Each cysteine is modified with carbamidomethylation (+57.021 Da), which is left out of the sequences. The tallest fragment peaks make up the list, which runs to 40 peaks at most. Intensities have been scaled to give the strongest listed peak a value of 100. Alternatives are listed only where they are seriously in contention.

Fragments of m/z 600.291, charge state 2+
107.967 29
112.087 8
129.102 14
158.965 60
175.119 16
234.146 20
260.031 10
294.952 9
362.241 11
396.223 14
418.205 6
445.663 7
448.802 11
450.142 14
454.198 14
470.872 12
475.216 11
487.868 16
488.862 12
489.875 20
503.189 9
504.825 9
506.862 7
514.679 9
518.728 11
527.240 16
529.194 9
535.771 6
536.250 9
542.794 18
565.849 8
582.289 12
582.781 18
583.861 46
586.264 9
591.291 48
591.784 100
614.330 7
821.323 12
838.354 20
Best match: QEGRDHDKSK
ID confidence: 0.90
Elemental formula: C47H78N18O19 | Explained intensity: 43% | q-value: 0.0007
Marked peaks: y2 +SK 234.146 | y3 +K 362.241 | y5 +HD 614.330 | b5 586.264 | b7 +HD 838.354 | b9(2+) +KS 527.240 | y1-H2O 129.102 | b4-NH3 454.198 | b7-NH3 821.323 | b8-NH3(2+) 475.216 | b9-NH3(2+) 518.728 | precursor-H2O(2+) 591.291 | precursor-NH3(2+) 591.784 | imm. R-NH3 112.087

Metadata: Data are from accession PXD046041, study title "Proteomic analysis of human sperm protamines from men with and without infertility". Source organism: Homo sapiens. Hypotonic sperm lysis, reduction/alkylation, HCl acid extraction and TCA precipitation of protamines; SDS-PAGE protamine 1/2 bands digested with trypsin, chymotrypsin or elastase; nanoLC C18 30 min gradient, Orbitrap Fusion Lumos data-dependent MS/MS. Conditions of this sample: material: sperm; extract: acid-extracted protamines, gel bands of protamine 1 and 2. Proteins were proteolysed with trypsin. Recorded on Orbitrap Fusion Lumos.